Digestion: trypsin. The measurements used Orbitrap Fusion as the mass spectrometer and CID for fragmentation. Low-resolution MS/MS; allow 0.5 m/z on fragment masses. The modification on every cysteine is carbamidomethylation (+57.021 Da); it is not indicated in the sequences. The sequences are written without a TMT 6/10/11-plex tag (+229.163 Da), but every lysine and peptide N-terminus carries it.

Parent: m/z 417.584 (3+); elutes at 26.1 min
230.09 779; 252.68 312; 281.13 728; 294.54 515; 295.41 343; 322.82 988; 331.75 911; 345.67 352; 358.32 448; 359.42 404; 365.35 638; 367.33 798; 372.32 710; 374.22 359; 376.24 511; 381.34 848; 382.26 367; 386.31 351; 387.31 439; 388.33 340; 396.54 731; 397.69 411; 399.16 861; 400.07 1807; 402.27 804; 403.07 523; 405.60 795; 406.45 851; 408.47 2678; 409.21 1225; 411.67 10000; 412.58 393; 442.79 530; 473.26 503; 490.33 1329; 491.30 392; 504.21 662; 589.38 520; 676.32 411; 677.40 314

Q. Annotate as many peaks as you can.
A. 376.24 (y1) | 490.33 (y2) | 589.38 (y3) | 345.67 (y4^2+) | 374.22 (y5^2+) | 442.79 (y6^2+) | 367.33 (b1) | 504.21 (b2) | 331.75 (b4^2+) | 381.34 (b5^2+) | 473.26 (y2-NH3) | 322.82 (b4-H2O^2+) | 411.67 (p-H2O^3+) | 491.30 (y2 isotope)

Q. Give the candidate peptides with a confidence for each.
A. HHGTVNK
ID confidence: firm

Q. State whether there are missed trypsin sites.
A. Missed sites: 0.

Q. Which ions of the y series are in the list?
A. y1, y2, y3, y4, y5 and y6.

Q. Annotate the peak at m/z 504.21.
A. Assignment for m/z 504.21: b2, i.e. the first 2 residues (HH), charge 1+.